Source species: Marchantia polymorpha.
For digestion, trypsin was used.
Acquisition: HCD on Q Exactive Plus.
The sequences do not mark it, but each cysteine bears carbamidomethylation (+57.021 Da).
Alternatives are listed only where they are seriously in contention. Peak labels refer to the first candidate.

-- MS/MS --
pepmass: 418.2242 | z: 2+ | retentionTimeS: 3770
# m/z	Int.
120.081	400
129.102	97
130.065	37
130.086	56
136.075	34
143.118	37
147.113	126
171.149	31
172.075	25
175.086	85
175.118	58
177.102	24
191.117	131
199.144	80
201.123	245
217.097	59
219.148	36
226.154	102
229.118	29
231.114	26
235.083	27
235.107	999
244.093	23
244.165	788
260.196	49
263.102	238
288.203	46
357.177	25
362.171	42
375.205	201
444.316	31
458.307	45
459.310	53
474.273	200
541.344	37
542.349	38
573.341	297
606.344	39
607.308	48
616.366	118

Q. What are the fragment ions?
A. 147.113 = y1 +K; 244.165 = y2 +P; 375.205 = y3 +M; 474.273 = y4 +V; 573.341 = y5 +V; 263.102 = b2 +DF; 362.171 = b3 +V; 129.102 = y1-H2O; 130.086 = y1-NH3; 226.154 = y2-H2O; 235.107 = a2; 171.149 = internal VV-CO; 199.144 = internal VV; 231.114 = internal VM; 120.081 = immonium F

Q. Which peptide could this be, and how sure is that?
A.
* DFVVMPK (99%)

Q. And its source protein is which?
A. NPH3 domain-containing protein (Mp_5g17270, A0AAF6BJA3), residues 315 to 321.